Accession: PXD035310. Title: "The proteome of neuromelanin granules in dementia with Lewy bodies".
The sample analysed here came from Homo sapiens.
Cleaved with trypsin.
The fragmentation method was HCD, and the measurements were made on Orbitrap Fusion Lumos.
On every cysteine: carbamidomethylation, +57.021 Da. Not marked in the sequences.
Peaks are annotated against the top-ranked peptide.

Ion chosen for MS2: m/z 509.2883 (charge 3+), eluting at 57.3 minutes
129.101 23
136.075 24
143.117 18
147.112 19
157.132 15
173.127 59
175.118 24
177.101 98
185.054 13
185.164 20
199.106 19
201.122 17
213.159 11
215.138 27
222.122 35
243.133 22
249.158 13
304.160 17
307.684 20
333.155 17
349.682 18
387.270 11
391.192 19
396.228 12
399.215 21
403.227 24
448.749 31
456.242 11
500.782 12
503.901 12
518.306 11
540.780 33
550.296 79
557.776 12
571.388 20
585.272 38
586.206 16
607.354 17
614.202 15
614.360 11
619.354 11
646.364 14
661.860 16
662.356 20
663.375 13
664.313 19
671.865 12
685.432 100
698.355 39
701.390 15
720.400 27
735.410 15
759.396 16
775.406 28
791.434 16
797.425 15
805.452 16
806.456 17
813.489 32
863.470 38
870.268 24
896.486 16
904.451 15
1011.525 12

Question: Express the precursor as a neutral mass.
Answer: 1524.843 Da, the result of (m/z minus 1.00728) times 3.

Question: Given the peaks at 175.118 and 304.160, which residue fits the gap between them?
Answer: The peaks are 129.042 apart, matching glutamate (E) with residue mass 129.043.

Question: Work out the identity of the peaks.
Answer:
y1	175.12
y2	304.16
y3	403.23
y4	550.30
y5	663.38
y6	720.40
y7	791.43
b2	201.12
b6	607.35
b7	735.41
b8	806.46
b9	863.47
y9-H2O++	500.78
a2	173.13

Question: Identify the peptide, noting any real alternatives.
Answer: SIVHAVQAGIFVER [99%]

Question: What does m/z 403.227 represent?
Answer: The ion at m/z 403.227 is y3, corresponding to the last 3 residues (VER), charge 1+.